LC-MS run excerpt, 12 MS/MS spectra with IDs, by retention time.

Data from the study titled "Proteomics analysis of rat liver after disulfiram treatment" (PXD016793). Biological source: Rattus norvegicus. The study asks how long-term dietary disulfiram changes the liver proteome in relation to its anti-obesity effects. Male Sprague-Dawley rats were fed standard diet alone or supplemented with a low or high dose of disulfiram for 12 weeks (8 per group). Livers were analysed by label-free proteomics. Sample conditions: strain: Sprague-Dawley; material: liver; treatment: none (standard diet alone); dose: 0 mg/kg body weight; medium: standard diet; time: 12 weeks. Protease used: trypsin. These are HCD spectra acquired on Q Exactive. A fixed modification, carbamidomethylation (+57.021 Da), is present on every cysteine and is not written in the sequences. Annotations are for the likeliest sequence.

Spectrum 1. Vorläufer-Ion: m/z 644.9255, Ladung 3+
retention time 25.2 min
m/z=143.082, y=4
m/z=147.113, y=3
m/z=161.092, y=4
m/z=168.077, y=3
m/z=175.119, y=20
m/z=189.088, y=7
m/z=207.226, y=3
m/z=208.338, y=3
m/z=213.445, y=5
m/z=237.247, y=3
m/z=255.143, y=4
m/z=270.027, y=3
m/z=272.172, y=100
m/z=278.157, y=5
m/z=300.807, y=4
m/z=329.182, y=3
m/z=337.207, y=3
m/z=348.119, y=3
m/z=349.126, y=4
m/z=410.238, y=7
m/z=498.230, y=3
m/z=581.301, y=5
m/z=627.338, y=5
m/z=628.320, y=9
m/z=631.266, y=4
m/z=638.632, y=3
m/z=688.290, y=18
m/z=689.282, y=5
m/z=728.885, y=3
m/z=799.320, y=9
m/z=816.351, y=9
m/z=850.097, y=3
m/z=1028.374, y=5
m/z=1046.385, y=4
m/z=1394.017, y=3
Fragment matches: 175.119 y1, 272.172 y2, 631.266 y5, 688.290 y6, 816.351 y7, 189.088 b2, 799.320 b8, 1046.385 b10, 255.143 y2-NH3, 498.230 y4-H2O, 1028.374 b10-H2O, 161.092 a2
Proposed sequence: STEAHDGTCSAQGDEDPR
Conf.: fairly confident
Precursor mass error: -0.3 ppm
Residues the ladder does not order: S1-T2, E3-T8, C9-S10, D14-D16

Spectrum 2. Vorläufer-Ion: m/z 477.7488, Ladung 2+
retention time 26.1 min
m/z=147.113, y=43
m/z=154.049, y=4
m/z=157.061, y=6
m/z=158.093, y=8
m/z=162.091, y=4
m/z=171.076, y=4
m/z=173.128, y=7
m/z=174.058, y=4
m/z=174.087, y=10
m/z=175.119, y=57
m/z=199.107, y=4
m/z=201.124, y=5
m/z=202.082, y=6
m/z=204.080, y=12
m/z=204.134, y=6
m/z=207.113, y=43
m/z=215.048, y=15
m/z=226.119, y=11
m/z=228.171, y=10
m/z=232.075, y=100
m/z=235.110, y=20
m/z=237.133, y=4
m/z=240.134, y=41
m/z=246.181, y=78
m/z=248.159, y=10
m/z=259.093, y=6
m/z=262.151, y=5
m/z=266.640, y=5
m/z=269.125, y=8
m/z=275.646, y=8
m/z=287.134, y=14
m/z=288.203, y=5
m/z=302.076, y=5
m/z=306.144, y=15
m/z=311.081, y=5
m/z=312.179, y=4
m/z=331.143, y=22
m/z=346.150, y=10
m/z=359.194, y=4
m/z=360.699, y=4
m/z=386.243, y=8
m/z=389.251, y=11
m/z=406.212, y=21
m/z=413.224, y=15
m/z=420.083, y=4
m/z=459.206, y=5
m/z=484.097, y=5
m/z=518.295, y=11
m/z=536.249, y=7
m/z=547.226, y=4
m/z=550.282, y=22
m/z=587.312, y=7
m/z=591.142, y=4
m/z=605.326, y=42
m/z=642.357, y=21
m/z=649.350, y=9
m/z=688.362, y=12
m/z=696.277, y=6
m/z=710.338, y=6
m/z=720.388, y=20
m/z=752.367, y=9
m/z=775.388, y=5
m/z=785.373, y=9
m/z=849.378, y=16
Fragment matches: 175.119 y1, 312.179 y2, 413.224 y3, 550.282 y4, 275.646 y4(2+), 649.350 y5, 720.388 y6, 360.699 y6(2+), 235.110 b2, 306.144 b3, 158.093 y1-NH3, 266.640 y4-H2O(2+), 207.113 a2
Proposed sequence: SFAVHTHR
Conf.: confident
Precursor mass error: -0.1 ppm
Residues the ladder does not order: S1-F2

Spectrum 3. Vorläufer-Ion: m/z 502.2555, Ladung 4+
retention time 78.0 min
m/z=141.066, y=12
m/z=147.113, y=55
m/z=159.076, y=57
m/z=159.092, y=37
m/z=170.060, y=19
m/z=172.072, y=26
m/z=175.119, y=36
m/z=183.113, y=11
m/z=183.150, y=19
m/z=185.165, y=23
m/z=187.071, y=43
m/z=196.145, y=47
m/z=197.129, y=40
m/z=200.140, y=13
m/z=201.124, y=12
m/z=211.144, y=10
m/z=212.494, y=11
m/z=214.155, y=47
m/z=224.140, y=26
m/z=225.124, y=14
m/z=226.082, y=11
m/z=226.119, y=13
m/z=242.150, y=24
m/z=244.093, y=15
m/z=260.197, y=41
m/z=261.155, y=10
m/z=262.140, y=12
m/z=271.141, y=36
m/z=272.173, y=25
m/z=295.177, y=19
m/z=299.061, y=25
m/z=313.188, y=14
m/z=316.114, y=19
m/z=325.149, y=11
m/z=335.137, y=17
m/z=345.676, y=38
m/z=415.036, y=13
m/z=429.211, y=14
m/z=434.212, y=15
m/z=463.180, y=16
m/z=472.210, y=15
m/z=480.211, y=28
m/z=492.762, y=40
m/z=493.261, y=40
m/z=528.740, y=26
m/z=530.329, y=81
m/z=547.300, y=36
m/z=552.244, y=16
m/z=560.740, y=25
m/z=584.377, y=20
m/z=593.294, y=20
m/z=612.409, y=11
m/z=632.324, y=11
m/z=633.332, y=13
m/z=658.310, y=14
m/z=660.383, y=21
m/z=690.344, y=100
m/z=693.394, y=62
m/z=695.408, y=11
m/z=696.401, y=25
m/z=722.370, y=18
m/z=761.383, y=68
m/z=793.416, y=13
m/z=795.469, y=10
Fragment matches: 147.113 y1, 260.197 y2, 530.329 y5, 693.394 y6, 187.071 b2, 316.114 b3, 159.076 a2, 271.141 internal-GNV, 335.137 internal-YGN
Proposed sequence: DAEIHKDVQNYYGNVLK
Conf.: fairly confident
Precursor mass error: +1.2 ppm
Residues the ladder does not order: D1-A2, I4-Y11, G13-V15

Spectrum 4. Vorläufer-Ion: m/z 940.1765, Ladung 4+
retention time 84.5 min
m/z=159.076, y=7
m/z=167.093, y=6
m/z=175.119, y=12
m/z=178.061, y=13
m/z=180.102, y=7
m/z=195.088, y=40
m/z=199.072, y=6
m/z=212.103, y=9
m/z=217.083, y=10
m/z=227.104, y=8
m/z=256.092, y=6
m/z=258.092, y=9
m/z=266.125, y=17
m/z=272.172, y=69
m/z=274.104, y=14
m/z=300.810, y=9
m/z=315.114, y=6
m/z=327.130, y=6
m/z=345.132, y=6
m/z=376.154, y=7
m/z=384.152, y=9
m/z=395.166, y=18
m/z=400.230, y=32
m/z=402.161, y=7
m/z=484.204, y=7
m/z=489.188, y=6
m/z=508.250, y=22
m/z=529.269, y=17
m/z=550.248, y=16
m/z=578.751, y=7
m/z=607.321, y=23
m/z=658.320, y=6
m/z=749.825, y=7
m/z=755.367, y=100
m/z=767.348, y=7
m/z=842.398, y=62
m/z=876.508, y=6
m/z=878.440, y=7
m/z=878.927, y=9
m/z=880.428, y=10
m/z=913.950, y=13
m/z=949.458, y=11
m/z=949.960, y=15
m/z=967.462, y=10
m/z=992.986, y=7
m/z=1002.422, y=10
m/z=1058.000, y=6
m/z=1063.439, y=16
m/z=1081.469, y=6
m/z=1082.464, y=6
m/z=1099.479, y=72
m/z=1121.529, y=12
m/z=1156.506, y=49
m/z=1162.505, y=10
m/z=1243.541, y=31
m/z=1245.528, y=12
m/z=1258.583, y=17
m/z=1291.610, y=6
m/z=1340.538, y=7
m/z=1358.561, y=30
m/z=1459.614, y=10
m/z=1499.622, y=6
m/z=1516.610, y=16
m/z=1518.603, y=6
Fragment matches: 175.119 y1, 272.172 y2, 400.230 y3, 529.269 y4, 658.320 y5, 755.367 y6, 842.398 y7, 1002.422 y8, 1099.479 y9, 550.248 y9(2+), 1156.506 y10, 578.751 y10(2+), 1243.541 y11, 1358.561 y12, 1459.614 y13, 1516.610 y14, 195.088 b2, 266.125 b3, 395.166 b4, 508.250 b5, 607.321 b6, 767.348 b7, 880.428 b8, 967.462 b9, 1121.529 b11, 1258.583 b12, 878.440 b17(2+), 913.950 b18(2+), 949.458 b19(2+), 992.986 b20(2+), 1081.469 y9-H2O, 1082.464 y9-NH3, 1340.538 y12-H2O, 1499.622 y14-NH3, 749.825 y14-H2O(2+), 167.093 a2, 159.076 internal-AS, 199.072 internal-SE-H2O, 217.083 internal-SE, 227.104 internal-PE, 256.092 internal-SEG-H2O, 258.092 internal-PC, 274.104 internal-SEG, 315.114 internal-GPC, 484.204 internal-PEEQ, 949.960 b19(2+) isotope
Proposed sequence: GHAELVCLSGPHPVTEAAASEGAGTDSGPCSPEEQPR
Conf.: confident
Precursor mass error: +0.7 ppm
Residues the ladder does not order: G1-H2, G10-P11, P13-A17, E21-A23

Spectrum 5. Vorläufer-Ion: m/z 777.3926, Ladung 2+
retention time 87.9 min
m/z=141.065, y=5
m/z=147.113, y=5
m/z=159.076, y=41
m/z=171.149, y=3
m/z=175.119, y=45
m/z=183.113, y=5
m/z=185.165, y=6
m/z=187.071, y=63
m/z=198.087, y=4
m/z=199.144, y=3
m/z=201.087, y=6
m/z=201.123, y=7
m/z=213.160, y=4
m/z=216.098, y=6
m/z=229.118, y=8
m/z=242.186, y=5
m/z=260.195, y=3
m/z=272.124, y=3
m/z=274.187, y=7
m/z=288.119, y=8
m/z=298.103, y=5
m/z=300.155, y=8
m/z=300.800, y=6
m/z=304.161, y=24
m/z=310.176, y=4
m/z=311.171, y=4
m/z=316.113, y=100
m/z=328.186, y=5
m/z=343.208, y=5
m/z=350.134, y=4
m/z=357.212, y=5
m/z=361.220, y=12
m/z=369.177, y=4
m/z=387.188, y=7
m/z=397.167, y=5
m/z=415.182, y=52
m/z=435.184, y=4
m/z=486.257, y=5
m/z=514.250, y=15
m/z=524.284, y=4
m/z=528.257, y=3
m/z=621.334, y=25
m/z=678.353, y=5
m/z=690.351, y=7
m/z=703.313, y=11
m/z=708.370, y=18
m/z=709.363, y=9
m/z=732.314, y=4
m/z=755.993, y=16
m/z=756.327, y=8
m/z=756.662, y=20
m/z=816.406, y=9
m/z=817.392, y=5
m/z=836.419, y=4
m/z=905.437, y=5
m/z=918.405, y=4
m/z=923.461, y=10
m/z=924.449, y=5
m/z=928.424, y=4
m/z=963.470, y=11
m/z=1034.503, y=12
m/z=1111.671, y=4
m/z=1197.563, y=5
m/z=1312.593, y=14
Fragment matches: 175.119 y1, 304.161 y2, 703.313 y5, 816.406 y6, 963.470 y7, 1034.503 y8, 1197.563 y9, 1312.593 y10, 242.186 b2, 357.212 b3, 486.257 b8-NH3(2+)
Proposed sequence: LKDYAFIHFDER
Conf.: confident
Precursor mass error: +2.1 ppm
Residues the ladder does not order: L1-K2, H8-D10

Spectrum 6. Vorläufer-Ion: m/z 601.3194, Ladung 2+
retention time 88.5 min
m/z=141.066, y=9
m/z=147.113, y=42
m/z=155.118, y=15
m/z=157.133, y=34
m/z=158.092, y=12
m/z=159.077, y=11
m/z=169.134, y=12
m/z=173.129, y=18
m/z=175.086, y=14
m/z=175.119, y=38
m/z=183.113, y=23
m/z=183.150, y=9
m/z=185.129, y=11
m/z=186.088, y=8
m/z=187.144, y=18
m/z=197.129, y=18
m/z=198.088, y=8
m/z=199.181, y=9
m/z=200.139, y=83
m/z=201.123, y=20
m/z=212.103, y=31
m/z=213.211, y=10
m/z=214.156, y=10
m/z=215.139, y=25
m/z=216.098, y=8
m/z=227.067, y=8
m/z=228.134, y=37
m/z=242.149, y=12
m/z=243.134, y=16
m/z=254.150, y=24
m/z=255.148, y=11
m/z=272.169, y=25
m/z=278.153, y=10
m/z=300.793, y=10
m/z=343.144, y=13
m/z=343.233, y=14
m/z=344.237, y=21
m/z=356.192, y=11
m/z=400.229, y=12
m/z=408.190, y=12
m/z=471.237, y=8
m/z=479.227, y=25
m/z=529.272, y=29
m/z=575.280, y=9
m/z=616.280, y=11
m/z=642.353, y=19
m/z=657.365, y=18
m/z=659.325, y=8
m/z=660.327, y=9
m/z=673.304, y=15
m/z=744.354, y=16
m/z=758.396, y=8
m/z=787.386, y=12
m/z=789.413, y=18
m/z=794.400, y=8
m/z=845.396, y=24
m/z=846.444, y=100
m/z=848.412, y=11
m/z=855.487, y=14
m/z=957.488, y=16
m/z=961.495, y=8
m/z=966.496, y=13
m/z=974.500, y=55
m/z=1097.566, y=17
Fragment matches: 175.119 y1, 272.169 y2, 400.229 y3, 529.272 y4, 642.353 y5, 789.413 y6, 846.444 y7, 974.500 y8, 228.134 b2, 356.192 b3, 158.092 y1-NH3, 255.148 y2-NH3, 957.488 y8-NH3, 200.139 a2
Proposed sequence: NLQGFLEQPR
Conf.: confident
Precursor mass error: -0.7 ppm
Residues the ladder does not order: N1-L2

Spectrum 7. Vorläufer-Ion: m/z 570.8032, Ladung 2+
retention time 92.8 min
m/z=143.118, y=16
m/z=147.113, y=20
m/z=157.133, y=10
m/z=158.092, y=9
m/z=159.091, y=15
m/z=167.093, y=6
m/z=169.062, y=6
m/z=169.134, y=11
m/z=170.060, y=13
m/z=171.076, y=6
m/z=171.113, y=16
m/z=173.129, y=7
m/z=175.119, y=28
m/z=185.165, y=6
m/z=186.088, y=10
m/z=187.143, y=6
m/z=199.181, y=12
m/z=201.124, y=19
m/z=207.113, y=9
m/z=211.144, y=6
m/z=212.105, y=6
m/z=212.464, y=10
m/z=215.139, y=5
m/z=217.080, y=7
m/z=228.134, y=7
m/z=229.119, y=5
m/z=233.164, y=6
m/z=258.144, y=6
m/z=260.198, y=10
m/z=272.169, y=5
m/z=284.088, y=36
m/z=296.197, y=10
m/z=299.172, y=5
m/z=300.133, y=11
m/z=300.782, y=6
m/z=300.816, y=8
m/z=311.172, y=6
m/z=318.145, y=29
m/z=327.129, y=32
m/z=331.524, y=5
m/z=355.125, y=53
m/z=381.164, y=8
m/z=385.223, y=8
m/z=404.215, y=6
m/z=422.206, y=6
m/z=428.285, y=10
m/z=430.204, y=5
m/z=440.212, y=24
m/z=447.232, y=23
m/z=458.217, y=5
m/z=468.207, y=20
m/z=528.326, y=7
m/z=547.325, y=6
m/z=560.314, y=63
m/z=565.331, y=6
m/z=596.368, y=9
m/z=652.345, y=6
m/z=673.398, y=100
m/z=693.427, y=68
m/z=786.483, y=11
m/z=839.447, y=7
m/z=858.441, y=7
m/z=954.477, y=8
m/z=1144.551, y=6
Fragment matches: 175.119 y1, 447.232 y4, 560.314 y5, 673.398 y6, 786.483 y7, 169.062 b2, 284.088 b3, 355.125 b4, 468.207 b5, 158.092 y1-NH3, 430.204 y4-NH3, 327.129 a4, 440.212 a5, 299.172 internal-INA
Proposed sequence: (-17.03)-QGDAIIINASR
Conf.: confident
Precursor mass error: -1.4 ppm
Residues the ladder does not order: Q1-G2, N8-S10

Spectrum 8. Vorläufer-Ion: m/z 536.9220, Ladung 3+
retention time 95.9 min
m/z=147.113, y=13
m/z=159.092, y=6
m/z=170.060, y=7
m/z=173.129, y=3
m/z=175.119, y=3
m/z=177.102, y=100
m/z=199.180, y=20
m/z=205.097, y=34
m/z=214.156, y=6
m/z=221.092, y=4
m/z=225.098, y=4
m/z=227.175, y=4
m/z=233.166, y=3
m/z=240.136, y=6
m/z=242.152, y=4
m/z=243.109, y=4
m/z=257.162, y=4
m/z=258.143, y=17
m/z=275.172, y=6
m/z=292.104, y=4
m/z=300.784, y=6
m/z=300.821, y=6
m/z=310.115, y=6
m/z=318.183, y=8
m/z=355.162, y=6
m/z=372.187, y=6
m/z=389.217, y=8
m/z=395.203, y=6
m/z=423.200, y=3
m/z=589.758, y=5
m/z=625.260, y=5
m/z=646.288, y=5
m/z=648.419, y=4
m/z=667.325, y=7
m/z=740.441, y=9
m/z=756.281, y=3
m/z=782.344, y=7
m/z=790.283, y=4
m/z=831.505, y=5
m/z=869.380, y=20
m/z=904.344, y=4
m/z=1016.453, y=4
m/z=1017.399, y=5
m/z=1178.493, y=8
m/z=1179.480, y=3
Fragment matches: 147.113 y1, 275.172 y2, 389.217 y3, 667.325 y5, 782.344 y6, 869.380 y7, 1178.493 y10, 589.758 y10(2+), 646.288 y11(2+), 205.097 b2, 318.183 b3, 257.162 y2-H2O, 258.143 y2-NH3, 372.187 y3-NH3, 177.102 a2, 199.180 internal-LI-CO, 225.098 internal-HS, 227.175 internal-LI, 243.109 internal-NQ, 310.115 internal-GDH, 423.200 internal-IGDH
Proposed sequence: GFLIGDHSDMFNQK
Conf.: confident
Precursor mass error: +2.4 ppm
Residues the ladder does not order: G1-F2, G5-H7, M10-F11

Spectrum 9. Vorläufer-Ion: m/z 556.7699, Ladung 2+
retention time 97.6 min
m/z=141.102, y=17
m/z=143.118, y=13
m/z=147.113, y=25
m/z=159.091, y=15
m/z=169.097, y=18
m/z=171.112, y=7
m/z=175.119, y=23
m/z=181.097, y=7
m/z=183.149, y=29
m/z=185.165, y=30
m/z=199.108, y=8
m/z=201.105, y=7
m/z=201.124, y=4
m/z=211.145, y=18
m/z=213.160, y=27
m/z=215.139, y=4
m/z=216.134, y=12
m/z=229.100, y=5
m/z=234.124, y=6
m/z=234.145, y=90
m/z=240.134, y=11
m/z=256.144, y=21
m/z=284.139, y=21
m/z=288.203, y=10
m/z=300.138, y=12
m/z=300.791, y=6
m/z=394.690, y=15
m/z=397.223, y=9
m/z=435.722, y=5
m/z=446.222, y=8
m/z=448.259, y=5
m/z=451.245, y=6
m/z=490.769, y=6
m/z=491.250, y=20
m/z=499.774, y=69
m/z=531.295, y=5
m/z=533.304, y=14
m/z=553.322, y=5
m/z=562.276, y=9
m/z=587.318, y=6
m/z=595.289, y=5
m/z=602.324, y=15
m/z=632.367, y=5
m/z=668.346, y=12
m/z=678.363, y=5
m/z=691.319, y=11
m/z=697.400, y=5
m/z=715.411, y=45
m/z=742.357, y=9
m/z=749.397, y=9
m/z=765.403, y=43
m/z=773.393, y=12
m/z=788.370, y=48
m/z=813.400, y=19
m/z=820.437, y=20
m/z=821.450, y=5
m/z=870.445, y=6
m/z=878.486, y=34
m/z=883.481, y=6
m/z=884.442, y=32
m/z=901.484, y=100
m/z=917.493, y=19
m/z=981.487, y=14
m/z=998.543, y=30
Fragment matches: 147.113 y1, 448.259 y4, 595.289 y5, 742.357 y6, 813.400 y7, 884.442 y8, 981.487 y9, 491.250 y9(2+), 229.100 b2, 300.138 b3, 531.295 y5-CH4SO, 678.363 y6-CH4SO, 749.397 y7-CH4SO, 820.437 y8-CH4SO, 917.493 y9-CH4SO, 201.105 a2
Proposed sequence: MPAAFM(+15.99)GMLK
Conf.: fairly confident
Precursor mass error: +2.2 ppm
Residues the ladder does not order: G7-L9

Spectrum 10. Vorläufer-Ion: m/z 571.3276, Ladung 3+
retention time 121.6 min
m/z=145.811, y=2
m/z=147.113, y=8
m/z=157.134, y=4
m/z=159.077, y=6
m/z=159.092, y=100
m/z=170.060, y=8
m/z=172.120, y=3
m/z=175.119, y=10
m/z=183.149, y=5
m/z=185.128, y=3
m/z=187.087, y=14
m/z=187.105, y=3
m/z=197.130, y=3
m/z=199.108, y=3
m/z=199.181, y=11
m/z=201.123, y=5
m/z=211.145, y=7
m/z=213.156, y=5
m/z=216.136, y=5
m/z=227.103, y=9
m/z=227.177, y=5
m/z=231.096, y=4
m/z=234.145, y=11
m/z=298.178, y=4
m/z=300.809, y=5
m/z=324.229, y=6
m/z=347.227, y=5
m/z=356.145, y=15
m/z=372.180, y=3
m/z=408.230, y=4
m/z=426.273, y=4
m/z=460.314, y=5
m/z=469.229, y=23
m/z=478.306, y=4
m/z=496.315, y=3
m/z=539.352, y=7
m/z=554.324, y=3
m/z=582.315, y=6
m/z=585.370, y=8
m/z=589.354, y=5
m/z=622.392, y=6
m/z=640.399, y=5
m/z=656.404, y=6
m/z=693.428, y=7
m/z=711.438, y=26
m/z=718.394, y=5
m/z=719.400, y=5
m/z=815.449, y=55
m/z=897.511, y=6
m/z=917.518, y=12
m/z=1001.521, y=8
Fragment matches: 147.113 y1, 234.145 y2, 347.227 y3, 460.314 y4, 589.354 y5, 718.394 y6, 815.449 y7, 408.230 y7(2+), 1001.521 y8, 216.136 b2, 426.273 b4, 539.352 b5, 640.399 b6, 711.438 b7, 897.511 b8, 199.108 b2-NH3, 622.392 b6-H2O, 693.428 b7-H2O, 183.149 internal-PL-CO, 199.181 internal-LI-CO, 201.123 internal-IS, 211.145 internal-PL, 227.103 internal-PE, 227.177 internal-LI, 298.178 internal-SPL, 324.229 internal-PLI, 356.145 internal-PEE, 469.229 internal-PEEL, 496.315 internal-PLITA, 582.315 internal-PEELI, 159.092 immonium W
Proposed sequence: KSPLITAWPEELISK
Conf.: confident
Precursor mass error: +3.1 ppm
Residues the ladder does not order: K1-S2, P3-L4

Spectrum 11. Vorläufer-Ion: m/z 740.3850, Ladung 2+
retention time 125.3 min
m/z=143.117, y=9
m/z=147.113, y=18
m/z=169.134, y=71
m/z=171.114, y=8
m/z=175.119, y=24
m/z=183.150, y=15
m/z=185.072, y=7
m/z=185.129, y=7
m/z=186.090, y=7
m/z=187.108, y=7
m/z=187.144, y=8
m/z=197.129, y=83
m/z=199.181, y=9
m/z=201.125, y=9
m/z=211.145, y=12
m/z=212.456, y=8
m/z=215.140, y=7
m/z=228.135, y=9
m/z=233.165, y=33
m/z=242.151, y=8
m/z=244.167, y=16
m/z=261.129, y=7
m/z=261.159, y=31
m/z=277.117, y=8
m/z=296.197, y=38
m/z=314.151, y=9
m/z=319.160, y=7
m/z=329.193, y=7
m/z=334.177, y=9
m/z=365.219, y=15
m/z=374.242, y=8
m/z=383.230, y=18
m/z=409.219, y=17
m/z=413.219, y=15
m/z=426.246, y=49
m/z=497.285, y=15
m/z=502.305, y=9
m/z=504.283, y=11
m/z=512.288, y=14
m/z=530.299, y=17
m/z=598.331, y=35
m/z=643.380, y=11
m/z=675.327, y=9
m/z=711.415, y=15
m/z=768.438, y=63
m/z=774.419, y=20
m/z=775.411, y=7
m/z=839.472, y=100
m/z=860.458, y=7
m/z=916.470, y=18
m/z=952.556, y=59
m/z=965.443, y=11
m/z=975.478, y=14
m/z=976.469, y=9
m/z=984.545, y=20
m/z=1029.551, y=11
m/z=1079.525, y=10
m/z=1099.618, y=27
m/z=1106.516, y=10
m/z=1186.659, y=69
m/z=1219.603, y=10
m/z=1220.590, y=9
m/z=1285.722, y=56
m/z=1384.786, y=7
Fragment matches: 147.113 y1, 244.167 y2, 504.283 y4, 860.458 y7, 975.478 y8, 1106.516 y9, 1219.603 y10, 261.159 b2, 374.242 b3, 976.469 b8, 675.327 y11-NH3(2+), 233.165 a2
Proposed sequence: IFLMDLNEPYPK
Conf.: fairly confident
Precursor mass error: +5.1 ppm
Residues the ladder does not order: I1-F2, L6-E8, P9-Y10

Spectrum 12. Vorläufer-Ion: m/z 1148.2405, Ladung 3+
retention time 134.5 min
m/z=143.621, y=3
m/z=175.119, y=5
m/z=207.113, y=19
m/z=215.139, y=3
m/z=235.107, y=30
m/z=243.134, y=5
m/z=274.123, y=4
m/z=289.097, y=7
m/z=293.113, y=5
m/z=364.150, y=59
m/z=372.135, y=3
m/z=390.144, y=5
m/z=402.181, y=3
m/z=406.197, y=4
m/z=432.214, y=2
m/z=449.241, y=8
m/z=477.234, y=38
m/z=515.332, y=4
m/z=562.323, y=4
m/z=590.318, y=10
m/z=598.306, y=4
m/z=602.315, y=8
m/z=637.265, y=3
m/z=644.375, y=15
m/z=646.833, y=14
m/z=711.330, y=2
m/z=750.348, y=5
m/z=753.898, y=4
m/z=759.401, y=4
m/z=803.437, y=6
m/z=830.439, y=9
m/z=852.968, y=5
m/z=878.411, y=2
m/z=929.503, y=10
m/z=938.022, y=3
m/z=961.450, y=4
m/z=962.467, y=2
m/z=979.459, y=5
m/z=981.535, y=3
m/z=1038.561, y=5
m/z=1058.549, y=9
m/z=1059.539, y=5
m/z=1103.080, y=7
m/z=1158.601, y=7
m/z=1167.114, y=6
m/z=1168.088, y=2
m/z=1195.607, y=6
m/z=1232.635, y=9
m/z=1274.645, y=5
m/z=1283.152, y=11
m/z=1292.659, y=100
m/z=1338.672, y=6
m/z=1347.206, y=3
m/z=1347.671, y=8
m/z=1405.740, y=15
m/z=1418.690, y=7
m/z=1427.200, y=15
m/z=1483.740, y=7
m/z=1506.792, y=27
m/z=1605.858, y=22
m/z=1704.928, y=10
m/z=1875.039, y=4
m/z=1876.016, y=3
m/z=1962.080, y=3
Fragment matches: 175.119 y1, 515.332 y4, 644.375 y5, 759.401 y6, 830.439 y7, 929.503 y8, 1058.549 y9, 1195.607 y10, 598.306 y10(2+), 1292.659 y11, 646.833 y11(2+), 1405.740 y12, 1506.792 y13, 753.898 y13(2+), 1605.858 y14, 803.437 y14(2+), 1704.928 y15, 852.968 y15(2+), 1875.039 y17, 938.022 y17(2+), 1962.080 y18, 981.535 y18(2+), 1038.561 y19(2+), 1103.080 y20(2+), 1167.114 y21(2+), 1232.635 y22(2+), 1283.152 y23(2+), 1427.200 y25(2+), 1483.740 y26(2+), 235.107 b2, 364.150 b3, 477.234 b4, 590.318 b5, 750.348 b6, 878.411 b7, 979.459 b8, 1274.645 y11-H2O, 1158.601 y21-NH3(2+), 1338.672 y24-NH3(2+), 1418.690 y25-NH3(2+), 961.450 b8-H2O, 207.113 a2, 449.241 a4, 562.323 a5, 215.139 internal-TL, 243.134 internal-EI, 274.123 internal-IC, 289.097 internal-CQ, 293.113 internal-YE, 372.135 internal-CQT-H2O, 390.144 internal-CQT, 402.181 internal-ICQ, 406.197 internal-YEI
Proposed sequence: AYEIICQTMQENSGLVVTLPHEVADEQVLR
Conf.: confident
Precursor mass error: +2.6 ppm
Residues the ladder does not order: A1-Y2, G14-L15, Q27-L29